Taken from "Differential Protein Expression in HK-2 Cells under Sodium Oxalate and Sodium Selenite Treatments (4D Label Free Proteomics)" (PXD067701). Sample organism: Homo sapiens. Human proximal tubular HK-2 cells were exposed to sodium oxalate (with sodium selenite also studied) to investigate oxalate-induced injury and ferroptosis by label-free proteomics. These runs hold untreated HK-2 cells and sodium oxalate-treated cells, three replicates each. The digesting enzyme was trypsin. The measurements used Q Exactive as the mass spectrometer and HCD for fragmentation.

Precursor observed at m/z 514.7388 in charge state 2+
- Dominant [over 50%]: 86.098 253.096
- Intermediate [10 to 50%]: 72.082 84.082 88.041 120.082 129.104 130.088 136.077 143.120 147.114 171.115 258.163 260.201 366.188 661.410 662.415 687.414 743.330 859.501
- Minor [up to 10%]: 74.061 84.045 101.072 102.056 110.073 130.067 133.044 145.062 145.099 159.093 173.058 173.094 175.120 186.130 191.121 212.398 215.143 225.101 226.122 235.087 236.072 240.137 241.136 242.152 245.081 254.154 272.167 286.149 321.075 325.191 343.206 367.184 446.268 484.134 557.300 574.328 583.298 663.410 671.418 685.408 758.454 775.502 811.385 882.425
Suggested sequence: DGLC[Carbamidomethyl]C[Carbamidomethyl]YLK 98%
Chemical formula: C43H69N11O14S2
Monoisotopic mass: 1027.4467 Da
Precursor mass error: +15.9 ppm
Backbone bonds with an ion: 5 of 7
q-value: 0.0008
Protein match: 17S U2 SnRNP complex component HTATSF1 (HTATSF1, O43719)
Neutral mass: 1027.463 Da
Cleavage: one end was not made by the enzyme
Order taken from the database: D1-G2, C5-Y6
Identified fragments: Imm-K-NH3 (84.08); Imm-L/I (86.10); a1 (88.04); y1-H2O (129.10); y1-NH3 (130.09); Imm-C(cam) (133.04); Imm-Y (136.08); a2 (145.06); y1 (147.11); b2 (173.06); y2 (260.20); y4 (583.30); y5 (743.33)